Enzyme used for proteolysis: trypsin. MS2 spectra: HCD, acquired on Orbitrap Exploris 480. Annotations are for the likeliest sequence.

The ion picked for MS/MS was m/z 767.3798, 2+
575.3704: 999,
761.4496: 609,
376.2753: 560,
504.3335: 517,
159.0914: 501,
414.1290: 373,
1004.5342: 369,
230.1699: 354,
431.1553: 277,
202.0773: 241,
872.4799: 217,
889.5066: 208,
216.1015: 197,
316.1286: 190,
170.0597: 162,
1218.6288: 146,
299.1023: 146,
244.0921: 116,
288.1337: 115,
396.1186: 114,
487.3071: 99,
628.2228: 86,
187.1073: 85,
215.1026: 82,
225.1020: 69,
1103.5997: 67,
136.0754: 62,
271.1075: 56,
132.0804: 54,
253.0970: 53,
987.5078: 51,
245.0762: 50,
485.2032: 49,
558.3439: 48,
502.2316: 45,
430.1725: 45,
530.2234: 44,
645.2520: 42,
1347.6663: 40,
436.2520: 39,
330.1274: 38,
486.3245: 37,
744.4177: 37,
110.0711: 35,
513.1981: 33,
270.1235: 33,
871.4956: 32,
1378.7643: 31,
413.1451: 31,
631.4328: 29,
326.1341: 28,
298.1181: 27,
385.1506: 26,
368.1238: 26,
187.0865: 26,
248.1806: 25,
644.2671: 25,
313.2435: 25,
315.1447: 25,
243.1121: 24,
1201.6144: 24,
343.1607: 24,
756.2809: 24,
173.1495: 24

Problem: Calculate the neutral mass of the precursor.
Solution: Computed: 1532.745 Da. Method: (m/z − 1.00728) × 2.

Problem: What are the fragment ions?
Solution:
ion	m/z
imm. W	159.09
int(DV-CO)	187.11
int(DV)	215.10
intact tag	230.17
int(DQ)	244.09
int(ED)	245.08
a2	288.13
b2-H2O	298.12
int(QW)	315.14
b2	316.13
int(DVD)	330.13
int(VDQ)	343.16
y1	376.28
b3-H2O	413.15
int(DQW)	430.17
b3	431.16
y2-H2O	486.32
y2-NH3	487.31
a4	502.23
y2	504.33
b4	530.22
y3-NH3	558.34
y3	575.37
b5	645.25
y4-NH3	744.42
b6-NH3	756.28
y4	761.45
y5-NH3	872.48
y5	889.51
y6-NH3	987.51
y6	1004.53
y7	1103.60
y8	1218.63
y9	1347.67

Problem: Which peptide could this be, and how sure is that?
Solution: WEDVDQWAQK(tmt)
How sure: 99%